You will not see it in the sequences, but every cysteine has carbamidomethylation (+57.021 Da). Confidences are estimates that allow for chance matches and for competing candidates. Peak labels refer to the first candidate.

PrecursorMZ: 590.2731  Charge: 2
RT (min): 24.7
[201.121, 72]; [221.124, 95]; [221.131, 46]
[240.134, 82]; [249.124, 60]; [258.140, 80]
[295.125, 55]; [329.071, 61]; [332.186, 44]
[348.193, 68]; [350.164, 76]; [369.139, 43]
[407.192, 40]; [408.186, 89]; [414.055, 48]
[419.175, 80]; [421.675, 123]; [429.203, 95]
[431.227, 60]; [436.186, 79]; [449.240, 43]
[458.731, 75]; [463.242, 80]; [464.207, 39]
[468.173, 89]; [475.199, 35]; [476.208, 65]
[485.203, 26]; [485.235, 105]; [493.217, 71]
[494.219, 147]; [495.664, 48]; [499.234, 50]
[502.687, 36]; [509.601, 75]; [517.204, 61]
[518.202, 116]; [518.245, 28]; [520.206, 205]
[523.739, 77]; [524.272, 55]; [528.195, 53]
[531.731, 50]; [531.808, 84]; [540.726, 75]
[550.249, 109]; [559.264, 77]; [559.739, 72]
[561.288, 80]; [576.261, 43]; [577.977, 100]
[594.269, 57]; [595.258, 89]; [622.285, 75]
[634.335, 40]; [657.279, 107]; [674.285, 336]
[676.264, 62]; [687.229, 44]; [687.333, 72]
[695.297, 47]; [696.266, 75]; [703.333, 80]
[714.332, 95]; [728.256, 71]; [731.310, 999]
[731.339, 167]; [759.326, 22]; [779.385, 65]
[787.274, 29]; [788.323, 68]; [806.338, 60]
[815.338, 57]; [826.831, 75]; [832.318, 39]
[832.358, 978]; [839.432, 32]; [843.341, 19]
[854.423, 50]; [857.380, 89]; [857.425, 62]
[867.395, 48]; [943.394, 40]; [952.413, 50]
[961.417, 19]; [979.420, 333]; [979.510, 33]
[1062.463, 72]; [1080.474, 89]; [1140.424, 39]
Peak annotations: {"y8+": 731.310, "y9+": 832.358, "y7+": 674.285, "y10+": 979.420, "y5+": 520.206, "y11+": 1080.474, "b2+": 201.121, "y11-H2O+": 1062.463, "b3+": 348.193, "b4-H2O+": 431.227, "y11-H2O++": 531.731, "b9+": 854.423, "b4+": 449.240, "internal TFTG": 407.192, "y10-H2O+": 961.417}
Top hit: VTFTGPGGHSYG (99%)
Molecular formula: C53H74N14O17; Calculated monoisotopic mass: 1178.5356 Da; Precursor mass error: -3.4 ppm; Explained intensity: 40%; Bond coverage: 7 of 11; Protein match: Aminoacyl-histidine dipeptidase (CCNA_03127, A0A0H3CE08); Location: 230-241; Observed mass: 1178.532 Da

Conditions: The sample derives from Caulobacter vibrioides NA1000. Digested with trypsin. MS/MS acquired on timsTOF Pro.